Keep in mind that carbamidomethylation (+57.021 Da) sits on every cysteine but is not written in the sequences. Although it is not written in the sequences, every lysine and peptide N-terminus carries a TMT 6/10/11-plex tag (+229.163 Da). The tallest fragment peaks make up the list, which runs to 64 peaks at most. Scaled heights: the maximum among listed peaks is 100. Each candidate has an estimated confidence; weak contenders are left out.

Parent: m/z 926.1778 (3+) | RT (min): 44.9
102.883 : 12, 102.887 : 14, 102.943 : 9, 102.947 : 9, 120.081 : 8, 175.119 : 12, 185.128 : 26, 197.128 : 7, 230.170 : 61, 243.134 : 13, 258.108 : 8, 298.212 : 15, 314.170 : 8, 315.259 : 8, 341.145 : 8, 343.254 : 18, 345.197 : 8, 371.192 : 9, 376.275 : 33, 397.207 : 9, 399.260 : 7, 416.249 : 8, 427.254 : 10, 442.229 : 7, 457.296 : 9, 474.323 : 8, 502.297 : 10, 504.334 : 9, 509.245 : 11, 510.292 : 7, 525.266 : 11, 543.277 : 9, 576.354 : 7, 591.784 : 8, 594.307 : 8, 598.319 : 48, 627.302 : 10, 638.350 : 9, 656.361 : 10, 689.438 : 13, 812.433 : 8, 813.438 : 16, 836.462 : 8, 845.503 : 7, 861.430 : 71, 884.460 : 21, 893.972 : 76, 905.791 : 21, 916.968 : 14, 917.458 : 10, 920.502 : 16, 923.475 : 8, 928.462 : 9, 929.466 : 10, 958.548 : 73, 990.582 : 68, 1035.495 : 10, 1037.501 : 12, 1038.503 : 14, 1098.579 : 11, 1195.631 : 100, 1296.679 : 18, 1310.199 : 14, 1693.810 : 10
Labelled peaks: 376.275 (y1), 504.334 (y2), 990.582 (y6), 845.503 (y10++), 958.548 (y12++), 343.254 (b1), 457.296 (b2), 861.430 (b5), 836.462 (b10++), 893.972 (b11++), 315.259 (a1), 920.502 (prec-NH3+++), 120.081 (Imm-F), 230.170 (whole tag)
Plausible peptides: {"INW[Dioxidation]ADPEINKDPEFLQK": "strong, 85%", "something else": "very weak, 15%"}
PTMs: dioxidation on W3
Calculated monoisotopic mass: 2775.5052 Da
Precursor mass error: +2.3 ppm
Cleavages seen: 8 of 16
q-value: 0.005

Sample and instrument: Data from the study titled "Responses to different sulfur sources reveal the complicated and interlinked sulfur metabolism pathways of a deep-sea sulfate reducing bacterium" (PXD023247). In terms of species, the sample is from Oceanidesulfovibrio marinus. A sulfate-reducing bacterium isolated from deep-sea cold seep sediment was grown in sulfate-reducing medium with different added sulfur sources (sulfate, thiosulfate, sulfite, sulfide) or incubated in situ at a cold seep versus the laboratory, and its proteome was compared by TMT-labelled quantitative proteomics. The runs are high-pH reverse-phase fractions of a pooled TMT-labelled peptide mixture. Sample conditions: run type: fraction series; strain: CS1; material: cells. Peptides were generated by digestion with trypsin. The instrument was Q Exactive Plus, and the fragmentation method was HCD.